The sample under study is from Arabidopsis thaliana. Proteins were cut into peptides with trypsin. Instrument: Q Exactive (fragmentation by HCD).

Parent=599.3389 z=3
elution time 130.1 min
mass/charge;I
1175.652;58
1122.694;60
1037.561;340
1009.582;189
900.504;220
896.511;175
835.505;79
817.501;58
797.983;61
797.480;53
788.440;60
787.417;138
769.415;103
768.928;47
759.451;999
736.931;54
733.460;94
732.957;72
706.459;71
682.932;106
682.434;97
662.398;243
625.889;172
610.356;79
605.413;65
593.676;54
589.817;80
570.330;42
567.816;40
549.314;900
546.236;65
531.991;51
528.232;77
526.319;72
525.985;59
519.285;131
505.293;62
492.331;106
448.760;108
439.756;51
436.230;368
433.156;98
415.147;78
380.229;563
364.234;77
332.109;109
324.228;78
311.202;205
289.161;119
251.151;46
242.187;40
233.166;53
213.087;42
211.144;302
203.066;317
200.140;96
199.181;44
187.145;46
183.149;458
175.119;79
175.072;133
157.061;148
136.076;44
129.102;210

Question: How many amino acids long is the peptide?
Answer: Number of residues: 16.

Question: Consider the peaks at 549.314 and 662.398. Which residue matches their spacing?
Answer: That is a gap of 113.084, so it matches leucine or isoleucine (L/I) (residue mass 113.084).

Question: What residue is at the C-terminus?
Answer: The residue is arginine (R).

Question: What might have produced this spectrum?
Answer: SDETLKLLHPILFGGR (firm, 99%)

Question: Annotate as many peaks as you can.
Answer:
  175.072 a2
  175.119 y1
  183.149 int PI-CO
  203.066 b2
  211.144 int PI
  242.187 int LK
  251.151 int LH
  289.161 y3
  324.228 int PIL
  332.109 b3
  364.234 int LLH
  380.229 y7++
  415.147 b4-H2O
  433.156 b4
  436.230 y4
  448.760 y8++
  492.331 int KLLH
  519.285 b9++
  528.232 b5-H2O
  531.991 y14+++
  546.236 b5
  549.314 y5
  567.816 b10++
  570.330 y15+++
  625.889 y11++
  662.398 y6
  682.434 y12++
  682.932 y12++ 13C
  732.957 y13++
  733.460 y13++ 13C
  759.451 y7
  769.415 b7-H2O
  787.417 b7
  797.480 y14++
  797.983 y14++ 13C
  896.511 y8
  900.504 b8
  1009.582 y9
  1037.561 b9